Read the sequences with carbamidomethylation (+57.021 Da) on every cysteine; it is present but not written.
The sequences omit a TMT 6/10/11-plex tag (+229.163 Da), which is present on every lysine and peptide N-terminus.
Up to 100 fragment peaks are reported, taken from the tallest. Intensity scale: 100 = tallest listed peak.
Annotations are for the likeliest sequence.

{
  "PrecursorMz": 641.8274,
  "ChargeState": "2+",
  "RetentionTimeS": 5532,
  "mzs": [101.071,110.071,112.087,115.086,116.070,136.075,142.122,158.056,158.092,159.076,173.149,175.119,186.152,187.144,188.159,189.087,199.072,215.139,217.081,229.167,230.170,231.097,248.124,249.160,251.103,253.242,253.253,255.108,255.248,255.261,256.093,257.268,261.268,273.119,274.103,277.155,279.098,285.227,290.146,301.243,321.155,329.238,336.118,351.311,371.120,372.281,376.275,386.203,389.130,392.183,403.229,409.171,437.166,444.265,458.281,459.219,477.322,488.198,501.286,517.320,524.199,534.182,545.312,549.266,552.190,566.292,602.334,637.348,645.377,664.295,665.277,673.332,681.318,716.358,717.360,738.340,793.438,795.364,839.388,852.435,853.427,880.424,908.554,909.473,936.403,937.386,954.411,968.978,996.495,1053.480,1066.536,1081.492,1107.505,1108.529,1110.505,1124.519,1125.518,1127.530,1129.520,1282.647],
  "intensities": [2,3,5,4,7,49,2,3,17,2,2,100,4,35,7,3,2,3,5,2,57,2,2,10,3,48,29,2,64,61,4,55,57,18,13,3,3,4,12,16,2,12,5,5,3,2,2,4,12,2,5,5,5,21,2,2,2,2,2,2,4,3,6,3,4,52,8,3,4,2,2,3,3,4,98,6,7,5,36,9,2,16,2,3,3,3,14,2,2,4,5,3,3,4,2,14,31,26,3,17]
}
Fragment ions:
112.09 Imm-R-NH3
136.08 Imm-Y
158.09 y1-NH3+
159.08 internal-TG
175.12 y1+
189.09 internal-DT-CO
199.07 internal-DT-H2O
217.08 internal-DT
230.17 intact tag
249.16 internal-YI-CO
251.10 internal-DY-CO
256.09 internal-DTG-H2O
273.12 y2-NH3+
274.10 internal-DTG
277.16 internal-YI
279.10 internal-DY
290.15 y2+
301.24 a1+
329.24 b1+
336.12 internal-GDY
386.20 y3-NH3+
389.13 internal-DTGD
392.18 internal-DYI
403.23 y3+
437.17 internal-TGDY
444.27 b2+
517.32 a3+
545.31 b3+
549.27 y4-NH3+
566.29 y4+
602.33 b4+
664.30 y5-NH3+
681.32 y5+
717.36 b5+
738.34 y6+
839.39 y7+
880.42 b6+
936.40 y8-H2O+
937.39 y8-NH3+
954.41 y8+
1108.53 b8+
1282.65 precursor+
Interpretation: VDTGDYIDR [confident]
PTMs: only the fixed ones
Calculated mass: 1281.6404 Da
Bonds covered: 8 of 8
From protein: Mitochondrial transcription rescue factor 1 C-terminal domain-containing protein (MGAL_10B041023, A0A8B6F9K6)
Position in protein: 174-182
Protein's organism: Mytilus galloprovincialis
Residues the ladder does not order: none

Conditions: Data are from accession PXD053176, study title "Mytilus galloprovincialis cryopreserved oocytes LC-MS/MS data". The sample under study is from Mytilus galloprovincialis. Recorded for this sample: material: oocytes; multiplexed conditions: seawater control, DMSO 1.5 M, ethylene glycol 1.5 M, each cryoprotectant with flash freezing or monitored slow freezing; fraction: 1. The proteins were cleaved with trypsin. Spectrometer: LTQ Orbitrap Elite.